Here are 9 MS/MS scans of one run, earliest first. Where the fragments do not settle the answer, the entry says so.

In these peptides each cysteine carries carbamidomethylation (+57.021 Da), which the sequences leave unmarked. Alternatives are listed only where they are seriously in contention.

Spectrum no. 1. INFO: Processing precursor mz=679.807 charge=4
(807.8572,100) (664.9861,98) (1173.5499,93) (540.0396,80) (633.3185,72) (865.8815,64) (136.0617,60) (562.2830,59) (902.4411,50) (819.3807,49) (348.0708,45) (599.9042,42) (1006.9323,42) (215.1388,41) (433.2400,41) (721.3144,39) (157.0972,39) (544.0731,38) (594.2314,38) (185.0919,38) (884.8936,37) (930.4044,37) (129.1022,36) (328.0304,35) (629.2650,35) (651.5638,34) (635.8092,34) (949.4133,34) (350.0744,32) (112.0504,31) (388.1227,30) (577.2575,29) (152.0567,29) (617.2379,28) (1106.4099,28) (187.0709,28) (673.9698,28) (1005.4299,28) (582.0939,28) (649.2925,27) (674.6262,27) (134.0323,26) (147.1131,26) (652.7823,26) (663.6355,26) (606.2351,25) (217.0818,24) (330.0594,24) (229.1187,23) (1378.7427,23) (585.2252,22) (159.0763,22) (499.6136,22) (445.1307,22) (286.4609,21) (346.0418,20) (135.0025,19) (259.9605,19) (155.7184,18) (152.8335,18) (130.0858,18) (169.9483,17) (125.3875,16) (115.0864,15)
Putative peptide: KAQGGQASEEGADRN[Deamidated]GGPGEDAAEGQTK [leaning]
Precursor neutral mass: 2715.199 Da
Marked peaks:
807.8572: b17++
633.3185: y6
865.8815: y18++
562.2830: y5
819.3807: y8
1006.9323: b21++
433.2400: y4
884.8936: b19++
930.4044: y19++
129.1022: y1-H2O
949.4133: b20++
147.1131: y1
130.0858: y1-NH3

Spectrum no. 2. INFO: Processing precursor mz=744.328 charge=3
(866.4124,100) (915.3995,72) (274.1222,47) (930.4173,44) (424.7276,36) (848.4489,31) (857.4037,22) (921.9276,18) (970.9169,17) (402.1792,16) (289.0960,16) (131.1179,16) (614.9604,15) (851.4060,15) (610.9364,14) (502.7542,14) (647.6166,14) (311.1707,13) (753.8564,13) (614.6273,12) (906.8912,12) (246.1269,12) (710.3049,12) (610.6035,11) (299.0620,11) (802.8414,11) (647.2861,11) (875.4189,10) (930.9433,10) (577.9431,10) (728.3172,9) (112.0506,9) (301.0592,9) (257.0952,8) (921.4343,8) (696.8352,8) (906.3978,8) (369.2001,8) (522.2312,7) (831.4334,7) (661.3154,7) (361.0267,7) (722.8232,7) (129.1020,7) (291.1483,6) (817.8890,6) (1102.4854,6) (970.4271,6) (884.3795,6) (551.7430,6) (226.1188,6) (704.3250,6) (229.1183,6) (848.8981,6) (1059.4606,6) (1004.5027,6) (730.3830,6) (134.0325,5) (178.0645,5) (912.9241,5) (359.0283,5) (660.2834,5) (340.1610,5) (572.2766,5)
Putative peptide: LCQPQNATTDSS[Phospho]PPREHGR [fairly confident] / LCQPQNATTDS[Phospho]SPPREHGR [doubtful]
Theoretical neutral mass: 2229.9586 Da; Protein: RNA polymerase II elongation factor ELL (Ell, O08856); Precursor neutral mass: 2229.962 Da
Marked peaks, assuming the first:
866.4124: y16-H3PO4++
915.3995: y16++
274.1222: b2
424.7276: y7++
848.4489: y7
970.9169: y17-NH3++
402.1792: b3
289.0960: internal-CQ
610.9364: y16+++ isotope
502.7542: y9-H3PO4++
753.8564: y14-H3PO4++
906.8912: y16-NH3++
246.1269: a2
710.3049: y12++
610.6035: y16+++
802.8414: y14++
696.8352: y13-H3PO4++
906.3978: y16-H2O++
369.2001: y3
661.3154: y12-H3PO4++
817.8890: y15-H3PO4++
1102.4854: y9
970.4271: y17-H2O++
551.7430: y9++
226.1188: internal-QP
1004.5027: y9-H3PO4
340.1610: internal-PQN

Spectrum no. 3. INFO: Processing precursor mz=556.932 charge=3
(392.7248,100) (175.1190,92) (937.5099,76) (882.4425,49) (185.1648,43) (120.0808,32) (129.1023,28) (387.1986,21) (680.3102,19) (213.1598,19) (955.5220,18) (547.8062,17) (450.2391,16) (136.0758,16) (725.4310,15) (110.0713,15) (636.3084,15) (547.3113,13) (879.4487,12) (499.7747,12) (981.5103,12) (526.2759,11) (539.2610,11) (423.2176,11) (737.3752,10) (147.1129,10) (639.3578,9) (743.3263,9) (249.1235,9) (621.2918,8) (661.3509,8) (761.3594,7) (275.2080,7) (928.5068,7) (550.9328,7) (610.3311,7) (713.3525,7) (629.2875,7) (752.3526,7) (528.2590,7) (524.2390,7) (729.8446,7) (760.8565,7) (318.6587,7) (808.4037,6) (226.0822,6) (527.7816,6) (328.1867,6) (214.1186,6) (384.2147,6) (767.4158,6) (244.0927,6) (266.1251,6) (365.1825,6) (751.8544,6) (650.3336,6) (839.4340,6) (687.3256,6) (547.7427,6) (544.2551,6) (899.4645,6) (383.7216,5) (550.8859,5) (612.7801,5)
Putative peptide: ENAIDHAEQAEADKK [tentative]
Precursor neutral mass: 1667.774 Da
Marked peaks:
129.1023: y1-H2O
110.0713: imm H
147.1129: y1
621.2918: y11++
661.3509: y6
275.2080: y2
550.9328: p-H2O+++
713.3525: y13++
226.0822: b2-H2O
244.0927: b2
612.7801: y11-NH3++

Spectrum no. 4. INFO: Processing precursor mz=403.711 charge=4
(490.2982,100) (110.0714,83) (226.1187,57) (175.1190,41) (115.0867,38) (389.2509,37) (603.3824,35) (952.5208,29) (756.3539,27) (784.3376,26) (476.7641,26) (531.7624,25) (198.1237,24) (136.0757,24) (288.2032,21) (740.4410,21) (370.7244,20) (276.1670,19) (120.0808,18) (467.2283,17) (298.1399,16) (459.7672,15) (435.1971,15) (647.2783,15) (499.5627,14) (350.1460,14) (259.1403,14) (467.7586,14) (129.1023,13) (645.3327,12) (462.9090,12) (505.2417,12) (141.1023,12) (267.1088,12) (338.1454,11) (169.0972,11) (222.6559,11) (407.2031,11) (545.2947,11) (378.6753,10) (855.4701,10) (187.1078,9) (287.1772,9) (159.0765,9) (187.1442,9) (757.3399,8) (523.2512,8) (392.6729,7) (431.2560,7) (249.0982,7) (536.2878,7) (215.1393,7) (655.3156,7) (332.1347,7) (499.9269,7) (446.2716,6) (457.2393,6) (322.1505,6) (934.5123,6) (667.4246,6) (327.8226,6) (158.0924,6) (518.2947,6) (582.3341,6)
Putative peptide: PQPAEHPDHLTITR [confident]
Theoretical neutral mass: 1610.8165 Da; Protein: Centrosomal protein of 170 kDa (Cep170, Q6A065); Precursor neutral mass: 1610.815 Da
Marked peaks:
490.2982: y4
110.0714: imm H
226.1187: b2
175.1190: y1
389.2509: y3
603.3824: y5
952.5208: y8
476.7641: y8++
198.1237: a2
740.4410: y6
370.7244: y6++
276.1670: y2
467.2283: internal-DHLT
298.1399: internal-PAE
435.1971: internal-PAEH
647.2783: internal-PAEHPD
350.1460: internal-HPD
259.1403: y2-NH3
467.7586: y8-H2O++
645.3327: y11++
462.9090: y12+++
505.2417: b5-H2O
141.1023: internal-PA-CO
267.1088: internal-EH
338.1454: internal-AEH
169.0972: internal-PA
545.2947: y9++
855.4701: y7
187.1442: internal-LT-CO
523.2512: b5
249.0982: internal-EH-H2O
536.2878: y9-H2O++
215.1393: internal-LT
934.5123: y8-H2O
158.0924: y1-NH3

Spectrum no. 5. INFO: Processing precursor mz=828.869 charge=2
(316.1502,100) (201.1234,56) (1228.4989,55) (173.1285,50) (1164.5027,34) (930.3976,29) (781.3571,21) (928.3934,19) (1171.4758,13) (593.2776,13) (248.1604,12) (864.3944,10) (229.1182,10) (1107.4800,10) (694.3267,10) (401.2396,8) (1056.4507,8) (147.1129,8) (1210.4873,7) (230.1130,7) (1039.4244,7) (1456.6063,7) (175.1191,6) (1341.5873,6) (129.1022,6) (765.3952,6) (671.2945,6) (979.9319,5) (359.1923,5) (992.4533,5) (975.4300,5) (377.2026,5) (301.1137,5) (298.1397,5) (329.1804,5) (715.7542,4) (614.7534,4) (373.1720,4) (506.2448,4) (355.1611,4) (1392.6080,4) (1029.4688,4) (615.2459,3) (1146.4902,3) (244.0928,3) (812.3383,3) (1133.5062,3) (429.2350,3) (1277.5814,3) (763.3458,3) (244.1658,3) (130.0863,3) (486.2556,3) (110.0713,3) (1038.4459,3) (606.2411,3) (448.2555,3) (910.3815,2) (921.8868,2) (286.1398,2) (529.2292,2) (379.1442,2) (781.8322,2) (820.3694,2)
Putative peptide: SLDIGN[Deamidated]QM[Oxidation]STSEETK [confident]
Theoretical neutral mass: 1655.7196 Da; Protein: SCY1-like protein 2 (Scyl2, Q8CFE4); Precursor neutral mass: 1655.723 Da
Marked peaks:
316.1502: b3
201.1234: b2
1228.4989: y11
173.1285: a2
1164.5027: y11-CH4SO
781.3571: y7
928.3934: y8
1171.4758: y10
593.2776: y5
248.1604: y2
864.3944: y8-CH4SO
229.1182: internal-LD
1107.4800: y10-CH4SO
694.3267: y6
401.2396: a4
1056.4507: y9
147.1129: y1
1210.4873: y11-H2O
1039.4244: y9-NH3
1456.6063: y13
1341.5873: y12
129.1022: y1-H2O
671.2945: y12++
359.1923: y3-H2O
992.4533: y9-CH4SO
377.2026: y3
301.1137: internal-GN[Deamidated]Q
298.1397: b3-H2O
614.7534: y11++
506.2448: y4
1392.6080: y13-CH4SO
244.0928: internal-N[Deamidated]Q
429.2350: b4
1277.5814: y12-CH4SO
763.3458: y7-H2O
130.0863: y1-NH3
486.2556: b5
1038.4459: y9-H2O
606.2411: y11-NH3++
910.3815: y8-H2O
286.1398: internal-DIG

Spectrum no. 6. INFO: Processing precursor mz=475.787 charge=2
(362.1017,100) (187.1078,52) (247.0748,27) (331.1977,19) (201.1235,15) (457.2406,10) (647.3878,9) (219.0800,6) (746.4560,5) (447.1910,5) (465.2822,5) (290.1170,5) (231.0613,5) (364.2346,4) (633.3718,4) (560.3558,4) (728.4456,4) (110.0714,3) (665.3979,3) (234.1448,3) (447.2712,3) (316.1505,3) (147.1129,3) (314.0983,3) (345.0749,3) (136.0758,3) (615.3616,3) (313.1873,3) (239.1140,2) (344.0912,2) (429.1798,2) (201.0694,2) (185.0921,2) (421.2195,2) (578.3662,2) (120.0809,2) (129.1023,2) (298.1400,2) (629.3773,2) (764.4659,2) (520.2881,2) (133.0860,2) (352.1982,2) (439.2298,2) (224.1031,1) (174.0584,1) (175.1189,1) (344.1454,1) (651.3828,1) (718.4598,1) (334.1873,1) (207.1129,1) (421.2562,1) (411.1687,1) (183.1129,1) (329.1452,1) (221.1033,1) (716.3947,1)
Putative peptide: LLHTISVPA [confident]
Theoretical neutral mass: 949.5597 Da; Protein: Biogenesis of lysosome-related organelles complex 1 subunit 4 (Bloc1s4, Q8VED2); Precursor neutral mass: 949.559 Da; Cleavage: one end was not made by the enzyme
Marked peaks:
187.1078: y2
647.3878: b6-H2O
746.4560: b7-H2O
465.2822: b4
364.2346: b3
560.3558: b5-H2O
110.0714: imm H
665.3979: b6
447.2712: b4-H2O
578.3662: b5
764.4659: b7
352.1982: internal-LHT
439.2298: internal-HTIS
334.1873: internal-LHT-H2O

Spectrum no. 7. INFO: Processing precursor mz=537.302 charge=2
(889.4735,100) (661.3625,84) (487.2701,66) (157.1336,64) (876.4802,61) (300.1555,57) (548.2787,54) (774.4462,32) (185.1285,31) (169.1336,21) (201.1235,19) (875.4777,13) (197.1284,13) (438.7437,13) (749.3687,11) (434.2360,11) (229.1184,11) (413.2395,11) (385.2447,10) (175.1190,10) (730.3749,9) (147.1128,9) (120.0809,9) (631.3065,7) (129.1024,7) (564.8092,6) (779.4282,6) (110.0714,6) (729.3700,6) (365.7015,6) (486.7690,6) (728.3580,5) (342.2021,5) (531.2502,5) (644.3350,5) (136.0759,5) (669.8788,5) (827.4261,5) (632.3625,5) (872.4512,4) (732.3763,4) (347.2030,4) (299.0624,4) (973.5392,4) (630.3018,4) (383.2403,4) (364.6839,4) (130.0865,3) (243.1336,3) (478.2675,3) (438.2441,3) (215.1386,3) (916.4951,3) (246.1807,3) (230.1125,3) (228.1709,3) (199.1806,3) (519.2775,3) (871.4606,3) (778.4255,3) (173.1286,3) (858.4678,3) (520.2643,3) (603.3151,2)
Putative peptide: ALDILNSATR [confident]
Theoretical neutral mass: 1072.5877 Da; Protein: F-box only protein 30 (Fbxo30, Q8BJL1); Precursor neutral mass: 1072.589 Da; Cleavage: one end was not made by the enzyme
Marked peaks:
889.4735: y8
661.3625: y6
157.1336: a2
300.1555: b3
548.2787: y5
774.4462: y7
185.1285: b2
201.1235: internal-LD-CO
434.2360: y4
229.1184: internal-LD
413.2395: b4
385.2447: a4
175.1190: y1
342.2021: internal-LDI
531.2502: y5-NH3
644.3350: y6-NH3
872.4512: y8-NH3
347.2030: y3
871.4606: y8-H2O

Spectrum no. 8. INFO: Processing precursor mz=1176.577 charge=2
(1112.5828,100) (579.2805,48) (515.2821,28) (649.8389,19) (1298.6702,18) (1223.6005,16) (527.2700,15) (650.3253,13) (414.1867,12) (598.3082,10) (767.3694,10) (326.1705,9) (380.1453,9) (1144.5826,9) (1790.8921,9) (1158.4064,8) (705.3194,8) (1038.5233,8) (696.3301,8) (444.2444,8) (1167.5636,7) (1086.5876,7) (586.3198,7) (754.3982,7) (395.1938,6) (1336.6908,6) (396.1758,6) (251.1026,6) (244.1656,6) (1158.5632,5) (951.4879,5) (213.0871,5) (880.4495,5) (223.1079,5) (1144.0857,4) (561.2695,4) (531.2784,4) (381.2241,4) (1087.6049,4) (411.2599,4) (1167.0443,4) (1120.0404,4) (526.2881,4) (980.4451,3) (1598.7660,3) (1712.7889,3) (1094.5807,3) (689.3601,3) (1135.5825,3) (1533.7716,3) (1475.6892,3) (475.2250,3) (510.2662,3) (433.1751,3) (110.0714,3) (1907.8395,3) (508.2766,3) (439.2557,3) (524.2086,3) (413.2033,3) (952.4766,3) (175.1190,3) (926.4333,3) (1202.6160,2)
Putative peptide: LPDLSLDNM[Oxidation]IGQSAIAGEEHPK picked at isotope +1 [leaning] / LPDLSLDN[Deamidated]M[Oxidation]IGQSAIAGEEHPK [doubtful]
Protein: WD repeat-containing protein 11 (Wdr11, Q8K1X1); Precursor neutral mass: 2351.139 Da (M+1 peak)
Marked peaks, assuming the first:
1223.6005: y12
767.3694: y7
326.1705: b3
1144.5826: p-CH4SO++ isotope
1038.5233: y10
696.3301: y6
1167.5636: p-NH3++
754.3982: b7
1336.6908: y13
244.1656: y2
951.4879: y9
880.4495: y8
1144.0857: p-CH4SO++
381.2241: y3
411.2599: a4
526.2881: b5
1712.7889: y16
1533.7716: y15-CH4SO
510.2662: y4
110.0714: imm H
508.2766: b5-H2O
439.2557: b4
413.2033: internal-PDLS

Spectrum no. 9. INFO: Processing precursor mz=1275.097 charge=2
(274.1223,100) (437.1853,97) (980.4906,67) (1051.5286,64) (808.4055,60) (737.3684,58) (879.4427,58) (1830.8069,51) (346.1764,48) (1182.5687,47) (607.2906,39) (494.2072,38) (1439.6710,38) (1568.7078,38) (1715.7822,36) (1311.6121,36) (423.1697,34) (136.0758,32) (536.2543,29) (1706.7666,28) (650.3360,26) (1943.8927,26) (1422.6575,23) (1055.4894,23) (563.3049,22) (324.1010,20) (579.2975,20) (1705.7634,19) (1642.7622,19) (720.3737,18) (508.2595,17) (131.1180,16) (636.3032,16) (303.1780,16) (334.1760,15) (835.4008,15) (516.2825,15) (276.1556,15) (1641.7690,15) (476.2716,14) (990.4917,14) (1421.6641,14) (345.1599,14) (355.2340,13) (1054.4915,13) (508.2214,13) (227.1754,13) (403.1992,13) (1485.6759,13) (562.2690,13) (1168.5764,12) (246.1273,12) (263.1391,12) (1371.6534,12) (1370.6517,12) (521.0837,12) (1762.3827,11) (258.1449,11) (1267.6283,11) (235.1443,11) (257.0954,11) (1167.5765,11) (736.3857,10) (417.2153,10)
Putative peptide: not identified
Precursor neutral mass: 2548.179 Da

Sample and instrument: Taxon: Mus musculus. Recorded for this sample: strain: Min6; material: pancreatic beta cell line cells; treatment: anti-Flag pull-down; extract: Flag immunoprecipitation eluate. Enzyme used for proteolysis: trypsin. Instrument: Orbitrap Fusion Lumos, HCD.